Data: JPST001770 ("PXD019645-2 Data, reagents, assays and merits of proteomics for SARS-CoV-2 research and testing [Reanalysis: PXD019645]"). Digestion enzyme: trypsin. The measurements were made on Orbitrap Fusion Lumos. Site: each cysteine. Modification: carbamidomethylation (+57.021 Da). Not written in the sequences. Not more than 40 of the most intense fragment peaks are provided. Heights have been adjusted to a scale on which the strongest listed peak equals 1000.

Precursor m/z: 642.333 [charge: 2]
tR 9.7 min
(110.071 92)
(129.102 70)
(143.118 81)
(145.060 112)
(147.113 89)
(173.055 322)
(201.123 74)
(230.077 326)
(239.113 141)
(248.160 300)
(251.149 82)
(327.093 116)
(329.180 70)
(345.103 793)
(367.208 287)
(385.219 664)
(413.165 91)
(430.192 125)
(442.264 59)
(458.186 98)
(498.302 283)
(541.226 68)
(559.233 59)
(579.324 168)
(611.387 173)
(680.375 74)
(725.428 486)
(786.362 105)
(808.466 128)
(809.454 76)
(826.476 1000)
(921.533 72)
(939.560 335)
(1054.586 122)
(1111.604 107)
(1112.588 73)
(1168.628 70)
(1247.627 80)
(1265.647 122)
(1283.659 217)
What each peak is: [(147.113, "y1+ +K"), (248.160, "y2+ +T"), (385.219, "y3+ +H"), (498.302, "y4+ +I"), (786.362, "b7+"), (129.102, "y1-H2O+"), (367.208, "y3-H2O+"), (1283.659, "p+"), (110.071, "immonium H")]
Top hit: TIEAQNEIHTK
P(correct): 0.90
Modified residues: none
Formula: C54H90N16O20
Calculated mass: 1282.6517 Da
Explained intensity: 27%
Bonds covered: 4 of 10
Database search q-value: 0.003
Stretches of unproven order: T1-E7